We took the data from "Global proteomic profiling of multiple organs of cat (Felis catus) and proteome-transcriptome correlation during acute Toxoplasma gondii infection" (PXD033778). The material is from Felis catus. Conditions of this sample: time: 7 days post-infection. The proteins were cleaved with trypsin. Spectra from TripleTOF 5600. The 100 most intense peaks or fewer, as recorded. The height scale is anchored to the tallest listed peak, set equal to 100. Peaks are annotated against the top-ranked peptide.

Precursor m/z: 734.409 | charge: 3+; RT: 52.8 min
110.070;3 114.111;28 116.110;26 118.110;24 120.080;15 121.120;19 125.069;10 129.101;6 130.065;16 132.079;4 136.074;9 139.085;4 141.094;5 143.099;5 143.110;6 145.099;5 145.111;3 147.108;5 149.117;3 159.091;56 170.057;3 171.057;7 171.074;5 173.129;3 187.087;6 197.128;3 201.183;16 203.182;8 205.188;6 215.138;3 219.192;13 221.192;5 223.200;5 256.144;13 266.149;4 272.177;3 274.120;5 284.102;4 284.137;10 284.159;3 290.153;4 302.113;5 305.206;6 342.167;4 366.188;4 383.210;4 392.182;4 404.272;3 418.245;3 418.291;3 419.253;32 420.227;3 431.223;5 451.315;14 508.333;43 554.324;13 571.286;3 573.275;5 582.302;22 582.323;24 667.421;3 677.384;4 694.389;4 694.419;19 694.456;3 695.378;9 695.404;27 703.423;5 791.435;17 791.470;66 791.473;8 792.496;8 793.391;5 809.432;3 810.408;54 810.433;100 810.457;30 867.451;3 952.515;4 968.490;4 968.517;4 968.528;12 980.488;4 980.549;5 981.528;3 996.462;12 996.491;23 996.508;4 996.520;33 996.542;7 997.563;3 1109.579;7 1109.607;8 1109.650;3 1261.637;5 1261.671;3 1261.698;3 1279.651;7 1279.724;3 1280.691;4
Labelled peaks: 114.111 = reporter; 116.110 = reporter; 118.110 = reporter; 121.120 = reporter; 136.074 = imm(Y); 159.091 = imm(W); 197.128 = int. LT-H2O; 215.138 = int. LT; 256.144 = int. PW-CO; 274.120 = int. DW-CO; 284.137 = int. PW; 302.113 = int. DW; 392.182 = int. YLD; 419.253 = b_1+; 451.315 = y_1+; 508.333 = y_2+; 554.324 = a_2+; 582.323 = b_2+; 667.421 = a_3+; 677.384 = b_3-H2O+; 694.419 = y_3+; 695.404 = b_3+; 791.473 = y_4+; 793.391 = b_4-NH3+; 810.433 = b_4+; 810.457 = y_11++; 968.517 = a_5+; 996.508 = b_5+; 1109.607 = b_6+; 1279.651 = b_8-H2O+
First choice: [+304.2054]-NYLDWLTSIPWGK[+304.2054]
Est. probability: 0.99
Modified residues: an iTRAQ 8-plex tag on the N-terminus and an iTRAQ 8-plex tag on K13 | Chemical formula: C91[13C]14H157N23[15N]2O26 | Calculated mass: 2200.2142 Da | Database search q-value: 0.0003 | From protein: Lon protease homolog, mitochondrial (LONP1, A0ABI7ZML1) | Residues: 461-473 | Organism: Felis catus | Neutral mass: 2200.205 Da